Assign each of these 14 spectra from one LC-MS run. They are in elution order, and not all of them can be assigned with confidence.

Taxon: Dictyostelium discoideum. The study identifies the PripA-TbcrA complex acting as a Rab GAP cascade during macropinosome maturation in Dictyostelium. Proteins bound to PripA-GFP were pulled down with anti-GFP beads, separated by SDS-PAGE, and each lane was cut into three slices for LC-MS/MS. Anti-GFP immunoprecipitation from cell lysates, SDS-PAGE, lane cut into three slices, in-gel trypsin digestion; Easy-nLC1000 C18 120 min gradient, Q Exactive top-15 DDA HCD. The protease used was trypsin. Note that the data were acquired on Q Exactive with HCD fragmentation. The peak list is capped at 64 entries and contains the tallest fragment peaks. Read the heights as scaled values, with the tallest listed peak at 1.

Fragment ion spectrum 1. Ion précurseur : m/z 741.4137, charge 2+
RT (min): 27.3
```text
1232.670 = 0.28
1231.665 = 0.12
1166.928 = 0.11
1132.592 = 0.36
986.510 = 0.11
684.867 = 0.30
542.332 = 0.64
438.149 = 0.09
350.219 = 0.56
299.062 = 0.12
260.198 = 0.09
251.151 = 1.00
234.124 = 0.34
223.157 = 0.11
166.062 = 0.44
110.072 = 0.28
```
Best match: IHVFAEKDPANIK 90%
Identified fragments:
immonium H: 110.072
a2: 223.157
b2: 251.151
y2: 260.198
b3: 350.219
y5: 542.332
y12 2+: 684.867
y10: 1132.592
y11: 1231.665

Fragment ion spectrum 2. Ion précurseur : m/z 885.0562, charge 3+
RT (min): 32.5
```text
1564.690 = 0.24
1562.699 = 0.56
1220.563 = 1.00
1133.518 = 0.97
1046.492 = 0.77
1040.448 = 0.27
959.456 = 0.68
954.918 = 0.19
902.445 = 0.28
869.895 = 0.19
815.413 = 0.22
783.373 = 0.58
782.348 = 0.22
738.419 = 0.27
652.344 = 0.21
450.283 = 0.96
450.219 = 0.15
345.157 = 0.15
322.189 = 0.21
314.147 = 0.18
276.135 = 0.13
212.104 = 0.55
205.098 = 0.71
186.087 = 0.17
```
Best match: FGANANGNGNSSPNMSSSGSYSDFRK 90%
Identified fragments:
AN internal: 186.087
b2: 205.098
PN internal: 212.104
b3: 276.135
GANA internal: 314.147
y3: 450.283
y5: 652.344
y6: 815.413
y7: 902.445
y8: 959.456
y9: 1046.492
y10: 1133.518
y11: 1220.563
y14: 1562.699

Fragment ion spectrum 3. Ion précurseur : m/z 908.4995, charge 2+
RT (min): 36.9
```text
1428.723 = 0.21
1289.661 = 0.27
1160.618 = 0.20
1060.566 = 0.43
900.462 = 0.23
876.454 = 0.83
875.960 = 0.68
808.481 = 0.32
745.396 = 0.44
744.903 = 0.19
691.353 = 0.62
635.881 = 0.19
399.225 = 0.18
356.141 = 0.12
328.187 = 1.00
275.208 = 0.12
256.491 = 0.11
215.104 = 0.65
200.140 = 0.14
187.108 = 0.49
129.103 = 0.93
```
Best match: DVLAKEDGSAIEAEIKK 90%
Identified fragments:
y1-H2O: 129.103
a2: 187.108
b2: 215.104
y2: 275.208
b3: 328.187
b4: 399.225
y14 2+: 744.903
y11: 1160.618
y12: 1289.661

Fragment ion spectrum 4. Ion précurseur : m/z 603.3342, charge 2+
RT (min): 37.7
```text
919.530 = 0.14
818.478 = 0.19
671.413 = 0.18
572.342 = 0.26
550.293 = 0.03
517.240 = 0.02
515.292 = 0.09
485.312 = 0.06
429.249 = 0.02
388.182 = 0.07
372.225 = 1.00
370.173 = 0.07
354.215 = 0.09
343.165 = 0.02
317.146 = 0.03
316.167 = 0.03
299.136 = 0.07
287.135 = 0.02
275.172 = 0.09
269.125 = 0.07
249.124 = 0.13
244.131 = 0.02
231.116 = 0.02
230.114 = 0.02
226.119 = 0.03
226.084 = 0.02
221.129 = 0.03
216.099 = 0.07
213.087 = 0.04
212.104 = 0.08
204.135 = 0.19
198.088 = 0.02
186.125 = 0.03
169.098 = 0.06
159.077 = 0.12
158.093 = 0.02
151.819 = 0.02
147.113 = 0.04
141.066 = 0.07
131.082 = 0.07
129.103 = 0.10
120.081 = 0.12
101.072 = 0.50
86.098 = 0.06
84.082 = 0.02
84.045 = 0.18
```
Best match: ASQTFVSLPAGK 99%
Identified fragments:
immonium Q-NH3: 84.045
immonium K-NH3: 84.082
immonium L/I: 86.098
immonium Q: 101.072
immonium F: 120.081
y1-H2O: 129.103
a2: 131.082
b2-H2O: 141.066
y1: 147.113
b2: 159.077
PA internal: 169.098
y2-H2O: 186.125
SQ-H2O internal: 198.088
y2: 204.135
QT-H2O internal: 212.104
SQ internal: 216.099
TF-CO internal: 221.129
PAG internal: 226.119
QT internal: 230.114
TF-H2O internal: 231.116
TF internal: 249.124
b3-H2O: 269.125
y3: 275.172
b3: 287.135
SQT-H2O internal: 299.136
SQT internal: 317.146
y4-H2O: 354.215
b4-H2O: 370.173
y4: 372.225
b4: 388.182
y5: 485.312
y10-H2O 2+: 515.292
b5-H2O: 517.240
y6: 572.342
y7: 671.413
y8: 818.478
y9: 919.530

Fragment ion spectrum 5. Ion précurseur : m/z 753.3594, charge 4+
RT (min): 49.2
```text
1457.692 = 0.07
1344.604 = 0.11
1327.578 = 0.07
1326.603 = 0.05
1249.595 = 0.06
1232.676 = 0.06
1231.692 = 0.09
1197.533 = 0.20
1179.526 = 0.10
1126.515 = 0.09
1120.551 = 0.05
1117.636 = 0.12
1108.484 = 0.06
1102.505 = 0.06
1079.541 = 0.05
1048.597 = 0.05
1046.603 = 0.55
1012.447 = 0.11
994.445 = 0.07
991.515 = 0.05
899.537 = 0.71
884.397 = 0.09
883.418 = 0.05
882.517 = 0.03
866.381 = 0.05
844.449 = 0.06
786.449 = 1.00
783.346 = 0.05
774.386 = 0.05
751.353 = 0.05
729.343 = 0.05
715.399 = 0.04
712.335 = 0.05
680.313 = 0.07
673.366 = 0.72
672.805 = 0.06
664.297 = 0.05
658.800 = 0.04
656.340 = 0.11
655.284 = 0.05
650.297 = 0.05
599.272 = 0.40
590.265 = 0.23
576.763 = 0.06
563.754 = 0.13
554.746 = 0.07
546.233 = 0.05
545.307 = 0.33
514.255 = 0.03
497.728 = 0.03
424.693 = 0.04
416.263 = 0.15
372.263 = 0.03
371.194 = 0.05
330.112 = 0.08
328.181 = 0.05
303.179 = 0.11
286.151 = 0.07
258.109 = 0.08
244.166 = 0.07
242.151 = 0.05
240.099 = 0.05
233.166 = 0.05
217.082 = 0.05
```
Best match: SSTSPSTLDSKEDEPSIEEFEDDIKPK 90%
Identified fragments:
y2: 244.166
b3-H2O: 258.109
y3: 372.263
y18 3+: 712.335
y6: 715.399
y7: 844.449
y23 3+: 883.418
y8: 991.515
y9: 1120.551
y10: 1249.595
Probable co-eluting peptide: ESM[Oxidation]VAHQTQNAFLLQEIQR [z=3] - b2 217.082, y2 303.179, y3 416.263, y4 545.307, y5 673.366, y6 786.449, y7 899.537, y8 1046.603, y9 1117.636

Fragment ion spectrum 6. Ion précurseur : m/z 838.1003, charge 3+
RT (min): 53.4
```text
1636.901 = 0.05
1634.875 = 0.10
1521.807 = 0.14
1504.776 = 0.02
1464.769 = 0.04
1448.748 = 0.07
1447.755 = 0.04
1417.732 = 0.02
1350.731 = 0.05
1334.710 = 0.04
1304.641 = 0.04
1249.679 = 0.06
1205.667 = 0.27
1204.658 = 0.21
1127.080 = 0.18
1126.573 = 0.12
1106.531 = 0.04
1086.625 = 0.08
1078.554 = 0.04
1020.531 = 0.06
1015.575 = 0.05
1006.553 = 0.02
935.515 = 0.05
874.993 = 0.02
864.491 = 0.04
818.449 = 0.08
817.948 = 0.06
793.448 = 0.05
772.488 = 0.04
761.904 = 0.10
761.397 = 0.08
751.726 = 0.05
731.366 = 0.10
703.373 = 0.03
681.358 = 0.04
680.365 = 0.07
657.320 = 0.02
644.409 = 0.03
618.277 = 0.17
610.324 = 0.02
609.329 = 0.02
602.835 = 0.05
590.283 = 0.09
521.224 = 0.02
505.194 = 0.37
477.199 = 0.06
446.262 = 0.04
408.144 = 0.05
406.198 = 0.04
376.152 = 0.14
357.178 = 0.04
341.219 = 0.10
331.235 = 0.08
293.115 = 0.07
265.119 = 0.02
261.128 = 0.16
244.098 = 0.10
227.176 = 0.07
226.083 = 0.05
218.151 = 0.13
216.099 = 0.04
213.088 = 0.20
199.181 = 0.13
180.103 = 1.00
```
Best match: LM[Oxidation]PDYEILGNTYANEKDVVIAK 99%
Identified fragments:
y2: 218.151
b2: 261.128
y3: 331.235
PDY internal: 376.152
YEI internal: 406.198
DYE internal: 408.144
PDYE internal: 505.194
DYEI internal: 521.224
PDYEI internal: 618.277
y6: 644.409
PDYEIL internal: 731.366
y14 2+: 761.397
y14 2+ isotope: 761.904
y7: 772.488
y15 2+: 817.948
y15 2+ isotope: 818.449
y9: 1015.575
y18 2+: 1020.531
y10: 1086.625
y20 2+: 1126.573
y20 2+ isotope: 1127.080
y11: 1249.679
y12: 1350.731
y13-NH3: 1447.755
y13-NH3 isotope: 1448.748
y13: 1464.769
y14-NH3: 1504.776
y14: 1521.807
y15: 1634.875
Probable co-eluting peptide: IINEPTAAAIAYGLEK [z=2] - b2 227.176, b3 341.219, y4 446.262, y5 609.329, y6 680.365, y7 793.448, y9 935.515, y10 1006.553, y12 1204.658

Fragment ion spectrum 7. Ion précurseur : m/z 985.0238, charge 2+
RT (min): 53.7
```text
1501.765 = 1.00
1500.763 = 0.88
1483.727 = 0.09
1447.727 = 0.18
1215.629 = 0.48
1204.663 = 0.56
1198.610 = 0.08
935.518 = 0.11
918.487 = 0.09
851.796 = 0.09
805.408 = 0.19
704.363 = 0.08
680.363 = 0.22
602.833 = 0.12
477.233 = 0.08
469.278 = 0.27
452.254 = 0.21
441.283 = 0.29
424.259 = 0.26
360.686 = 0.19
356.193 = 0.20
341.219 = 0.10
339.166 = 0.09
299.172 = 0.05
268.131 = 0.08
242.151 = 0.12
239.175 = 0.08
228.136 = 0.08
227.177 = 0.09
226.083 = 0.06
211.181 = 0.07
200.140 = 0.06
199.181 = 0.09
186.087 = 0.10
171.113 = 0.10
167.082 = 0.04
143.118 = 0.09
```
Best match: GLANLPSTPEALTNINSEK 99%
Identified fragments:
a2: 143.118
b2: 171.113
AN internal: 186.087
NL-CO internal: 200.140
NL internal: 228.136
b3: 242.151
LAN internal: 299.172
b4-NH3: 339.166
b4: 356.193
a5: 441.283
b5-NH3: 452.254
b5: 469.278
y4: 477.233
y6: 704.363
y7: 805.408
y8: 918.487
y11-NH3: 1198.610
y11: 1215.629
y14-NH3: 1483.727
y14: 1500.763
y14 isotope: 1501.765

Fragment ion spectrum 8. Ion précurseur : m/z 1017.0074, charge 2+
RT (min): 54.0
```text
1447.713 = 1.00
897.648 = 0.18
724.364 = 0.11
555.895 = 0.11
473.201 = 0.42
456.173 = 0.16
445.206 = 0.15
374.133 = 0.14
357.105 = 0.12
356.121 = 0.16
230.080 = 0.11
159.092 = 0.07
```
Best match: DNSGVIPAFSQLNSEQAQK 60%
Identified fragments:
b2: 230.080
b4-H2O: 356.121
b4-NH3: 357.105
b4: 374.133
a5: 445.206
b5-NH3: 456.173
b5: 473.201
y13 2+: 724.364
y13: 1447.713

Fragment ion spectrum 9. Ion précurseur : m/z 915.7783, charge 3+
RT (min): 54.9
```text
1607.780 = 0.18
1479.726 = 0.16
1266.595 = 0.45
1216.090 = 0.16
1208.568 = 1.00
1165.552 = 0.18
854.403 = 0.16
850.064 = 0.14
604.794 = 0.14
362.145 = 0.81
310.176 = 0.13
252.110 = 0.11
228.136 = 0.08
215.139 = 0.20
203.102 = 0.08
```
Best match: TITTSDGDTFVQGTIPWAGTDRDYK 90%
Identified fragments:
TT internal: 203.102
b2: 215.139
VQ internal: 228.136
y2: 310.176
y10 2+: 604.794
y7: 854.403
y10: 1208.568
b12: 1266.595
y13: 1479.726
y14: 1607.780

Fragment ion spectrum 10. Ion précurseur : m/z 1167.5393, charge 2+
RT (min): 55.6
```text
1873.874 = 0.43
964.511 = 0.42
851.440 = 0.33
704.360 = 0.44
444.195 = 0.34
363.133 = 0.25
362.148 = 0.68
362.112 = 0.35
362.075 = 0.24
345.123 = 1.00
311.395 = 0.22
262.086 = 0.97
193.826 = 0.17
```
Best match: NM[Oxidation]TVTQDDNTSFIFNLNSEK 90%
Identified fragments:
b2: 262.086
b3-H2O: 345.123
b3: 363.133
b4-H2O: 444.195
y6: 704.360
y8: 964.511

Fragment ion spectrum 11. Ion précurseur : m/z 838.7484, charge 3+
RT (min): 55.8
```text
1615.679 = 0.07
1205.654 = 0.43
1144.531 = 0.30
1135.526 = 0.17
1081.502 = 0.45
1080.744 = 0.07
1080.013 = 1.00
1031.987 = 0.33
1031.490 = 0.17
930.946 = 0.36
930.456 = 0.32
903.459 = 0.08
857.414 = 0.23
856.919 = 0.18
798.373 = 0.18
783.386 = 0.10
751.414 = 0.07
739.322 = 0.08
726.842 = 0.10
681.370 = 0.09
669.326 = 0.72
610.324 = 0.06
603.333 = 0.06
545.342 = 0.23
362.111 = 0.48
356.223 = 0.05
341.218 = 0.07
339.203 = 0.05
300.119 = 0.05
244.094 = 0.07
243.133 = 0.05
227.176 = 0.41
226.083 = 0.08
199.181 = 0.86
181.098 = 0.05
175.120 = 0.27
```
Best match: LIEPSDFFIDYRDNEDEIKR 99%
Identified fragments:
y1: 175.120
a2: 199.181
NE-H2O internal: 226.083
b2: 227.176
IE internal: 243.133
NE internal: 244.094
PSD internal: 300.119
b3: 356.223
y4: 545.342
y10 2+: 669.326
y11 2+: 726.842
y12 2+: 783.386
y13 2+: 856.919
y13 2+ isotope: 857.414
y7: 903.459
y14 2+: 930.456
y16 2+: 1031.490
y16 2+ isotope: 1031.987
y17 2+: 1080.013
y18-H2O 2+: 1135.526
y18 2+: 1144.531

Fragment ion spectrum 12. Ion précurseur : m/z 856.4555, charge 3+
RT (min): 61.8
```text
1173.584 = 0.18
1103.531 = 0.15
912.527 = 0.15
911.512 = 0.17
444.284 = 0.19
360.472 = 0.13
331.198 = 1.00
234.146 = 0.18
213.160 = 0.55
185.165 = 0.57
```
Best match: VLVDNKEIQAGNLADDWELLPSK 90%
Identified fragments:
a2: 185.165
b2: 213.160
y2: 234.146
y3: 331.198
y4: 444.284
y10: 1173.584

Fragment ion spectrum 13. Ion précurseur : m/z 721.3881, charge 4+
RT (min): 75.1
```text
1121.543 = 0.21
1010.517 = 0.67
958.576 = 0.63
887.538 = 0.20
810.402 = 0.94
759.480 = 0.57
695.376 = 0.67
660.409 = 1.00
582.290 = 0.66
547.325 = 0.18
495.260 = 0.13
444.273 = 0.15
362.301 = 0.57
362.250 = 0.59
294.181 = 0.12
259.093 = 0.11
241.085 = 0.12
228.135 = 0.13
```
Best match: KGITFIVQALEENSTLQSIDLSSNFK 90%
Identified fragments:
VQ internal: 228.135
EE-H2O internal: 241.085
EE internal: 259.093
y2: 294.181
b8 2+: 444.273
y4: 495.260
b5: 547.325
y5: 582.290
b6: 660.409
y6: 695.376
b7: 759.480
y7: 810.402
b8: 887.538
b9: 958.576
y9: 1010.517
y10-NH3: 1121.543

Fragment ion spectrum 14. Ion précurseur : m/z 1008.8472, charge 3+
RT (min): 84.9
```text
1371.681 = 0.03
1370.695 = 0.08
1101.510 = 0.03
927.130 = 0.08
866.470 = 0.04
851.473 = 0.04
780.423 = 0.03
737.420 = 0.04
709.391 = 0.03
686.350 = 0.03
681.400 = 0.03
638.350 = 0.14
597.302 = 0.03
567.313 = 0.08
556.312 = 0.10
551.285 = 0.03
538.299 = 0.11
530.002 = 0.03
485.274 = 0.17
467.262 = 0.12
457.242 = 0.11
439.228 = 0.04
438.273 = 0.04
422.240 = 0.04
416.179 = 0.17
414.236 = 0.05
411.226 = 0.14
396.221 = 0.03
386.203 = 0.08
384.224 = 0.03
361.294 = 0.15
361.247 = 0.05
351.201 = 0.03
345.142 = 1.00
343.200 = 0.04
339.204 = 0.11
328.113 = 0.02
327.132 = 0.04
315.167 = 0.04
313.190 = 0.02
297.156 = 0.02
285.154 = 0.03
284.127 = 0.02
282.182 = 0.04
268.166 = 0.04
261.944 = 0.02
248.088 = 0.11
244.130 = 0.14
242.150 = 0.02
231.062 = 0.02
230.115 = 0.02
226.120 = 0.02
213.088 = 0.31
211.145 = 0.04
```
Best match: TAAVAAAPVAAVEAVEFTQQPIAEWSAPDN 90%
Identified fragments:
PI internal: 211.145
PD internal: 213.088
b3-H2O: 226.120
TQ internal: 230.115
y2-NH3: 231.062
AAV internal: 242.150
b3: 244.130
y2: 248.088
APV internal: 268.166
PIA internal: 282.182
APD internal: 284.127
AAVA internal: 313.190
y3-H2O: 327.132
y3-NH3: 328.113
QPI internal: 339.204
b4: 343.200
y3: 345.142
b5-H2O: 396.221
PIAE internal: 411.226
b5: 414.236
y4: 416.179
PVAAV internal: 438.273
b6-H2O: 467.262
b6: 485.274
b7-H2O: 538.299
b7: 556.312
PVAAVE internal: 567.313
PIAEW internal: 597.302